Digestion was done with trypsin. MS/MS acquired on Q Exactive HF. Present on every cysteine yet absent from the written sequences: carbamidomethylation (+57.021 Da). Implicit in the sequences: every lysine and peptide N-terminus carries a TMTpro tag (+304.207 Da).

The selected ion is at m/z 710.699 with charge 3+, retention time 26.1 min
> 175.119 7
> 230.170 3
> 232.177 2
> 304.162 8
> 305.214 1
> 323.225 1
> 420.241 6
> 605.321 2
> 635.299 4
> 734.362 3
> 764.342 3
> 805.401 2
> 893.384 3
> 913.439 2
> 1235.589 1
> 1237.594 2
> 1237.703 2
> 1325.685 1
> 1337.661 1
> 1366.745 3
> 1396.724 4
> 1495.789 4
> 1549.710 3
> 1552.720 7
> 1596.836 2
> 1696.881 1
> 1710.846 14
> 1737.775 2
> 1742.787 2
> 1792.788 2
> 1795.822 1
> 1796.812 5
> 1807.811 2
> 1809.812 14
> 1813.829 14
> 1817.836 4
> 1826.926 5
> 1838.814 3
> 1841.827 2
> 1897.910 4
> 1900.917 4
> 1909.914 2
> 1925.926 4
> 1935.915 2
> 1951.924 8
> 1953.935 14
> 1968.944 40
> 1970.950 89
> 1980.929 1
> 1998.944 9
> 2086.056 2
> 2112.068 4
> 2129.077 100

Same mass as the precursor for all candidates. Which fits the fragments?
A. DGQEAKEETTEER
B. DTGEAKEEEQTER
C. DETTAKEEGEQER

Pick A, DGQEAKEETTEER.

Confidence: secure, 99%
Peak identities:
y1	175.119
y2	304.162
y5	635.299
y6	764.342
y7	893.384
y8	1325.685
y9	1396.724
y12	1710.846
b1	420.241
b3	605.321
b4	734.362
b5	805.401
b6	1237.703
b7	1366.745
b8	1495.789
b9	1596.836
b11	1826.926
intact tag	305.214